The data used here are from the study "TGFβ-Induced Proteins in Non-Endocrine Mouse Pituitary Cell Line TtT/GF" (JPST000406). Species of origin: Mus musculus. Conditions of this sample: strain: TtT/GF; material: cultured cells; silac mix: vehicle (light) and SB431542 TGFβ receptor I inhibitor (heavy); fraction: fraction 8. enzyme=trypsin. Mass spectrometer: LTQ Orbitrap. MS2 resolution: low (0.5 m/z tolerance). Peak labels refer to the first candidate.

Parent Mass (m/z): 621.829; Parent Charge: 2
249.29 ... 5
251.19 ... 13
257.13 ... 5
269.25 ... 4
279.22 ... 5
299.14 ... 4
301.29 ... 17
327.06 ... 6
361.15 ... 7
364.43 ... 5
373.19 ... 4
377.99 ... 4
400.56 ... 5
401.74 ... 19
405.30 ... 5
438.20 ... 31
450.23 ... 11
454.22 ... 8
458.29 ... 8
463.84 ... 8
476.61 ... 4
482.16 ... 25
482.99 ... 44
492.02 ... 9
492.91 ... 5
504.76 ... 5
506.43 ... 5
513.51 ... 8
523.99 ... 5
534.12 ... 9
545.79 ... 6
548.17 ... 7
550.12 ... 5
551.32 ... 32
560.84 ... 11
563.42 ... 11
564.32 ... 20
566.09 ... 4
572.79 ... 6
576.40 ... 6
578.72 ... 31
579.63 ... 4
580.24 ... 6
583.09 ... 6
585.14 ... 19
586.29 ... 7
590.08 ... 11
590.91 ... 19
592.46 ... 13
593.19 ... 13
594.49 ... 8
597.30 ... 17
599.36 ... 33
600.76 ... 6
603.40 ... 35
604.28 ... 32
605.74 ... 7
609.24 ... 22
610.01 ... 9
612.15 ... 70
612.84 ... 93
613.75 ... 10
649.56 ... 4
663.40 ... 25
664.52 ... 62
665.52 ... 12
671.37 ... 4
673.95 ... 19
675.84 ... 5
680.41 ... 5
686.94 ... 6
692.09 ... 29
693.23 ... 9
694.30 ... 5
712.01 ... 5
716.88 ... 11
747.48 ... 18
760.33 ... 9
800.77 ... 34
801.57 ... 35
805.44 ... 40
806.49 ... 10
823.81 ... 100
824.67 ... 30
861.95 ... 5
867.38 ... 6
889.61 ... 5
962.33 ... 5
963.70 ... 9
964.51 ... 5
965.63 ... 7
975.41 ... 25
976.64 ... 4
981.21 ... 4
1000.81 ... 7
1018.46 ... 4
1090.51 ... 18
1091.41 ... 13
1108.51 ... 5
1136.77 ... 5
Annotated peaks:
mz,ion
438.20,y4
551.32,y5 +L
664.52,y6 +I
801.57,y7 +H
482.99,y8²⁺ +Y
564.32,y9²⁺ +Y
279.22,b2 +DY
692.09,b5 +YHI
805.44,b6 +L
975.41,b8 +GI
1090.51,b9 +D
251.19,a2 or y2-NH3
612.84,precursor-H2O²⁺
665.52,y6 iso1
693.23,b5 iso1
806.49,b6 iso1
1091.41,b9 iso1
Plausible peptides:
1. DYYHILGIDK(+6.02) (confidence 99%)
PTMs: a heavy SILAC label on K10
Matched intensity: 33%
Protein's organism: Mus musculus
Precursor neutral mass: 1241.643 Da
Order taken from the database: G7-I8